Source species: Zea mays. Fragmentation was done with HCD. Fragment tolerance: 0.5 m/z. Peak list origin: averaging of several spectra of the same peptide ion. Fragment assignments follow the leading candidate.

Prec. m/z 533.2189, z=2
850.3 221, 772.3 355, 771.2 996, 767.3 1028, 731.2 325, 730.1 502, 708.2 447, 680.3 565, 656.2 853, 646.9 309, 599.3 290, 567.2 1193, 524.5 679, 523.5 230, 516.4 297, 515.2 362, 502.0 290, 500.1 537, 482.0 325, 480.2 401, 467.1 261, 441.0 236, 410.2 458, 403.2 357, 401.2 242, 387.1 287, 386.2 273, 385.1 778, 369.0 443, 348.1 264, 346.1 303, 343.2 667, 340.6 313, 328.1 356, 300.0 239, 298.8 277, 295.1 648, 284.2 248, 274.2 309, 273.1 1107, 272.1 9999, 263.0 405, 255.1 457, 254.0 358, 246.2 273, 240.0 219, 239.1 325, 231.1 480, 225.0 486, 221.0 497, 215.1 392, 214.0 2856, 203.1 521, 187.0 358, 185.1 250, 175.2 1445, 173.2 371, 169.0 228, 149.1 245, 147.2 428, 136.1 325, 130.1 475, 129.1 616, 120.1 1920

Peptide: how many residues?
9 residues.

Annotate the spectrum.
272.1 is y2, 175.2 is y1, 771.2 is y7, 656.2 is y6, 295.1 is b2, 410.2 is b3, 255.1 is y2-NH3, 772.3 is y7 iso1, 599.3 is y5, 387.1 is y3, 467.1 is b4

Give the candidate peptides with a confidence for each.
FM[+15.9949]DGPDDPR (near certain)

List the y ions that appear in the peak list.
y1, y2, y3, y5, y6 and y7.